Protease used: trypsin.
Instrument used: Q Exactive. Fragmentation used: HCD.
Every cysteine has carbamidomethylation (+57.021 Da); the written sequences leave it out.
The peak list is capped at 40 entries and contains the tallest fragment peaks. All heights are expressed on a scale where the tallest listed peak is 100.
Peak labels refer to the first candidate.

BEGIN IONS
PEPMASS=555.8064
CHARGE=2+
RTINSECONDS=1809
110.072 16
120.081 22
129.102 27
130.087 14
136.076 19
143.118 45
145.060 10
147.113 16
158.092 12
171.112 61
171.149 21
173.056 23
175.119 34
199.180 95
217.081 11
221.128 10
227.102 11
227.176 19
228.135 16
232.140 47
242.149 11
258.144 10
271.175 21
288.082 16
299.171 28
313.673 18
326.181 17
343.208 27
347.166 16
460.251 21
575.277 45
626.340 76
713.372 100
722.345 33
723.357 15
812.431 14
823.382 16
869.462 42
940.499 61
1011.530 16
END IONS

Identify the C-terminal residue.
Arginine, R.

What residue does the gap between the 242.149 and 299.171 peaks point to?
Observed 57.022, residue mass 57.021, matched to glycine (G).

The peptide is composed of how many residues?
Residues: 11.

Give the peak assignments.
a2 143.118; y1-NH3 158.092; b2 171.112; y1 175.119; AGV internal 228.135; b3 242.149; a4 271.175; b4 299.171; y5 2+ 313.673; y3-NH3 326.181; y3 343.208; y5 626.340; y6 713.372; y8 869.462; y9 940.499; y10 1011.530

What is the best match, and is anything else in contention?
1) VAAGVSPWPAR, 0.99